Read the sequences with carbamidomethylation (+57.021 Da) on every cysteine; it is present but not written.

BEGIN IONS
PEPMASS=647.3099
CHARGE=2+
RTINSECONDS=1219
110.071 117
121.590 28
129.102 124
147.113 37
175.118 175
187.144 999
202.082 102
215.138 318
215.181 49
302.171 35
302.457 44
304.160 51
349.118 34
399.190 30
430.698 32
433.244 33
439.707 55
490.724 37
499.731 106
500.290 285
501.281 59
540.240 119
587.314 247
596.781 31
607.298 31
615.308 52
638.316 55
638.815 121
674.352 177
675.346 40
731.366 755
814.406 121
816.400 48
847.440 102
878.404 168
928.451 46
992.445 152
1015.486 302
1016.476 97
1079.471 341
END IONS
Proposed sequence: TLSNM(+15.99)GSSPVER
Chance of being right: 0.99
Mass error: +1.7 ppm | Intensity explained: 75% | From protein: Aminopeptidase N (A0A7M7QIJ2) | Measured neutral mass: 1292.605 Da | Residues whose order the peaks leave open: P9-V10
Annotation: y1 at 175.118, y2 at 304.160, y4 at 500.290, y5 at 587.314, y6 at 674.352, y7 at 731.366, y8 at 878.404, y8²⁺ at 439.707, y9 at 992.445, y10 at 1079.471, y10²⁺ at 540.240, y11²⁺ at 596.781, b2 at 215.138, b3 at 302.171, y8-CH4SO at 814.406, y8-H2O²⁺ at 430.698, y9-CH4SO at 928.451, b4-NH3 at 399.190, a2 at 187.144, precursor-CH4SO²⁺ at 615.308, internal-SN at 202.082, internal-SNM(+15.99) at 349.118

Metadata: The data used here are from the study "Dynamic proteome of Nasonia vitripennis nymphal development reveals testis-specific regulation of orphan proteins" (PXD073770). Organism(s): Nasonia vitripennis. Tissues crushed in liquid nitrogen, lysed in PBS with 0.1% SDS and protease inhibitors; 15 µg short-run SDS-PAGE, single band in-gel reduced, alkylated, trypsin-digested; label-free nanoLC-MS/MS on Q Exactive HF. Proteolytic enzyme: trypsin. For these measurements the instrument was Q Exactive HF.